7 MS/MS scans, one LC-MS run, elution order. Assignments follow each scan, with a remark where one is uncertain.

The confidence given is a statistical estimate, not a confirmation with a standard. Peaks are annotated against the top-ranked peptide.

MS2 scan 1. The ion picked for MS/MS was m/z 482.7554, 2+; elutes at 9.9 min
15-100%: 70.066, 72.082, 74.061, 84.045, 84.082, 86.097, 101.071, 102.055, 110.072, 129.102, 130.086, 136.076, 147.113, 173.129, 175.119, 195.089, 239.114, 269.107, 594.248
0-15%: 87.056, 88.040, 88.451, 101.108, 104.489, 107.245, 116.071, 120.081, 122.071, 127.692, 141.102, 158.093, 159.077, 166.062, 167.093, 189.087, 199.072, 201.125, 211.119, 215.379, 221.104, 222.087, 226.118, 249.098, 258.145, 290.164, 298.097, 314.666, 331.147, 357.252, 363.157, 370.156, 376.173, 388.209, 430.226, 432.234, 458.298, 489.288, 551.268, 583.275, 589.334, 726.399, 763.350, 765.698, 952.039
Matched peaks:
ion	m/z
Imm-H	110.07
y1-H2O	129.10
Imm-K-NH3	84.08
Imm-P	70.07
y1	147.11
Imm-L/I	86.10
y1-NH3	130.09
b2	239.11
a1	74.06
HMT internal	370.16
y3	357.25
y4	458.30
y6	726.40
b2-H2O	221.10
b3	376.17
y5	589.33
a2	211.12
Imm-K	101.11
y7 2+	432.23
Call: THHMTPLK
P(correct): 0.99
Error: +0.2 ppm | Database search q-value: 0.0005

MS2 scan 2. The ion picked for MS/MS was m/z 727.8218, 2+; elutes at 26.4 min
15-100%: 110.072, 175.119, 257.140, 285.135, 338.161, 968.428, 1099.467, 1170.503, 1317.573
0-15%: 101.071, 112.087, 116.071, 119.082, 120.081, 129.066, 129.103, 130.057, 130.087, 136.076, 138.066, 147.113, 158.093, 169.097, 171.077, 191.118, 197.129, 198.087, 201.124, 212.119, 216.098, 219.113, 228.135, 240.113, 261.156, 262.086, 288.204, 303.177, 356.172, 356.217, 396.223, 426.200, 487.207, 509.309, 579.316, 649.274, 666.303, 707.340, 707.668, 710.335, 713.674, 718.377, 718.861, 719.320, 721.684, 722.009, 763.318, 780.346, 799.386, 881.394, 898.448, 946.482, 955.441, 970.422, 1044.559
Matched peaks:
ion	m/z
Imm-H	110.07
b2	285.14
y10	1170.50
a2	257.14
b3-H2O	338.16
y11	1317.57
y8	968.43
y9	1099.47
y1	175.12
b3	356.17
Imm-F	120.08
y5	666.30
Imm-Y	136.08
y7	881.39
y5-NH3	649.27
Imm-Q	101.07
y6	780.35
TN internal	216.10
FA internal	219.11
y6-NH3	763.32
y1-NH3	158.09
FA-CO internal	191.12
y2	303.18
TN-H2O internal	198.09
Imm-R-NH3	112.09
Call: HFAMSTNPCYQR
P(correct): 0.99
Error: +4.1 ppm | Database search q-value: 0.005

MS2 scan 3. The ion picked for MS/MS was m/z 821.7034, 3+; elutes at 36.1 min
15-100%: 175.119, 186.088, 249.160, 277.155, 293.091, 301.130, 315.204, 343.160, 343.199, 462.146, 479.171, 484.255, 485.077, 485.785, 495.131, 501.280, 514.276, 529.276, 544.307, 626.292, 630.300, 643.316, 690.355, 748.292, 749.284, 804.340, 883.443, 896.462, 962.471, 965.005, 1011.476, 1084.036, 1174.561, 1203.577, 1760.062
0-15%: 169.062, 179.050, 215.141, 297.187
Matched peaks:
ion	m/z
y8	896.46
b7	748.29
y4	514.28
y10	1174.56
y1	175.12
Call: SSAHSDYPISDQYDGPLDTTHR as its M+1 isotope
P(correct): 0.90
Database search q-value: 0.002

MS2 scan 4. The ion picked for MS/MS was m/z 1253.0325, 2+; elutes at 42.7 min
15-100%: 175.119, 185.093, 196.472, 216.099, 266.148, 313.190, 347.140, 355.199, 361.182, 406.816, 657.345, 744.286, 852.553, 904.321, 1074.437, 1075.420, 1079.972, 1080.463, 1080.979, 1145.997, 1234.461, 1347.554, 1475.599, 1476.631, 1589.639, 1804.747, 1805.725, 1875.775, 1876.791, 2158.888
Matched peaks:
ion	m/z
b2	216.10
y10	1074.44
y17 isotope	1876.79
y12	1347.55
y8	904.32
y11	1234.46
y14	1589.64
y3	361.18
y17	1875.78
y16	1804.75
y7	744.29
b3	347.14
y1	175.12
y20	2158.89
y13	1475.60
PSVA internal	355.20
y20 2+	1079.97
PS internal	185.09
Call: TNMPSVASQNQLC(cam)GLC(cam)GN(-nh3)NDGER
P(correct): 0.35
Other candidates: TNMPSVASQNQLC(cam)GLC(cam)GNN(-nh3)DGER (confidence 0.35)
These differ only in where the modification sits.

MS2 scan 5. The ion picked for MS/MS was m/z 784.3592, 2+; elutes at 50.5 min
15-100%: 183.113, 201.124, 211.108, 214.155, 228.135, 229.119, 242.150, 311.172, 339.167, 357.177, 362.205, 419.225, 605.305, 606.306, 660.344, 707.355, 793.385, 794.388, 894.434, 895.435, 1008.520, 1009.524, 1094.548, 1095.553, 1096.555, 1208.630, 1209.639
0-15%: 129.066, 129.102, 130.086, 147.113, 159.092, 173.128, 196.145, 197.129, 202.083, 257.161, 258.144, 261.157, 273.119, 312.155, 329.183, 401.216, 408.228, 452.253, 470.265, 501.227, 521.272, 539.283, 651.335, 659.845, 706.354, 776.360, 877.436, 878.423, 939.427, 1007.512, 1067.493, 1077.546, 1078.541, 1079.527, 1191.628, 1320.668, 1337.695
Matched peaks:
ion	m/z
a2	201.12
b2-H2O	211.11
b2	229.12
y1-H2O	129.10
y1	147.11
y3	408.23
y8	939.43
y2	261.16
y1-NH3	130.09
y9	1067.49
b5	501.23
Call: DLSNAQCVDDVFNK
P(correct): 0.75

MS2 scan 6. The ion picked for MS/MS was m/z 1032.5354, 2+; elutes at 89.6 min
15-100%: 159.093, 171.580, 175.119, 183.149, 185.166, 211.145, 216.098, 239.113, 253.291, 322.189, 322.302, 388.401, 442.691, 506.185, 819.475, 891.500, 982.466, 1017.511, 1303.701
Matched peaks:
ion	m/z
y2	322.19
b2	216.10
y7	819.48
y1	175.12
Imm-W	159.09
Call: NTSLSQEWLNAIGLVDFR as its M+1 isotope
P(correct): 0.85
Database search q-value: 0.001

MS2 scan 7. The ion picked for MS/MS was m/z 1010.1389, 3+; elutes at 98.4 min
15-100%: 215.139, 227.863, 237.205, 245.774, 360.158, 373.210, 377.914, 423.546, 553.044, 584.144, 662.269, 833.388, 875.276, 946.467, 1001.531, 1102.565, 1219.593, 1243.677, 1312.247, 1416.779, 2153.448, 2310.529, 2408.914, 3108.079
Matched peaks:
ion	m/z
y9	946.47
y11	1102.57
y8	833.39
y3	373.21
Call: DIADGNYATTMGLDGWMLGVLTAGAC(cam)PEK as its M+1 isotope
P(correct): 0.60

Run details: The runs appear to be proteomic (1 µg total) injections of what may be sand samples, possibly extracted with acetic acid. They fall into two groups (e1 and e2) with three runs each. The digestion used trypsin. The spectra were recorded with HCD fragmentation.